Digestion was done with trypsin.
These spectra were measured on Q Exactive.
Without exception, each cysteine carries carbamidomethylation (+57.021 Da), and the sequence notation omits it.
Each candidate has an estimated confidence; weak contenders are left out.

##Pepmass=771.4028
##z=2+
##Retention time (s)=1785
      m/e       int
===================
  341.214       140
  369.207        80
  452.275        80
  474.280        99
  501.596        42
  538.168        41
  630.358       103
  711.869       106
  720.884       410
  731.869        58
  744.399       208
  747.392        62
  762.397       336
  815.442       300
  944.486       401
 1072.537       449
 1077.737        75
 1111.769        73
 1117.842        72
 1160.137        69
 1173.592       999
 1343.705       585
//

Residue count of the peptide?
15 residues.

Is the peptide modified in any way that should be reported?
No modification to report.

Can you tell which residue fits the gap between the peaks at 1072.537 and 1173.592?
Difference 101.055, in line with threonine (T) (residue mass 101.048).

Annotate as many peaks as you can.
369.21 = b4+, 630.36 = y6+, 711.87 = y14-H2O++, 720.88 = y14++, 744.40 = y7+, 762.40 = parent-H2O++, 815.44 = y8+, 944.49 = y9+, 1072.54 = y10+, 1173.59 = y11+, 1343.71 = y13+

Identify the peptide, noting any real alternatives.
TPGLTQEANGVAIDR - almost certain, 99%

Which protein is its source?
Beta carbonic anhydrase 5, chloroplastic (BCA5, Q94CE3), residues 61 to 75; number of other genes with the same peptide: 1.

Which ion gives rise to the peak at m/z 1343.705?
The ion observed at m/z 1343.705 is y13+. It represents the last 13 residues (GLTQEANGVAIDR), charge 1+.

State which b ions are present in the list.
b4.

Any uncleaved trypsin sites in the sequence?
Missed cleavages: none.